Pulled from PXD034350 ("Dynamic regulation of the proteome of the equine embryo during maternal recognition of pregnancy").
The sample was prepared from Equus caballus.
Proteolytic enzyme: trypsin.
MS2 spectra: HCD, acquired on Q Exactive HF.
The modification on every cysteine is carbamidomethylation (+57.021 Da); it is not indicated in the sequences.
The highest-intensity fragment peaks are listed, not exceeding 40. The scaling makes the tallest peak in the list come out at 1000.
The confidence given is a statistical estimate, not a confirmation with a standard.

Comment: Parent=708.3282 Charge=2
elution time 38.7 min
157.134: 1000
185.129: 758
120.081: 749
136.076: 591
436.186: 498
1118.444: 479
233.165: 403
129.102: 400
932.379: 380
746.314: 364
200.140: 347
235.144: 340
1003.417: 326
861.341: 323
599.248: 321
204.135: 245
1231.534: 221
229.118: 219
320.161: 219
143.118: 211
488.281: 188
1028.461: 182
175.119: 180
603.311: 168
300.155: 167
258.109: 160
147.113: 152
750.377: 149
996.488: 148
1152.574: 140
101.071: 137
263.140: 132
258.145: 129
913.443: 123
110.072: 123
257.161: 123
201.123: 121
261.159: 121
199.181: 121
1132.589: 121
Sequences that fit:
- ALLDAADFYCEK: 99%
Chemical formula: C63H94N14O21S
Explained intensity: 65%
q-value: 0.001
Source protein: Formimidoyltransferase-cyclodeaminase (FTCD, A0A9L0R6P5)
Position in protein: 277-288
Peaks accounted for: 157.134 [a2], 185.129 [b2], 120.081 [imm(F)], 136.076 [imm(Y)], 436.186 [y3], 1118.444 [y9], 129.102 [y1-H2O], 932.379 [y7], 746.314 [y5], 1003.417 [y8], 861.341 [y6], 599.248 [y4], 1231.534 [y10], 229.118 [LD internal], 300.155 [LDA internal], 258.109 [DAA internal], 147.113 [y1], 258.145 [y2-H2O], 201.123 [LD-CO internal]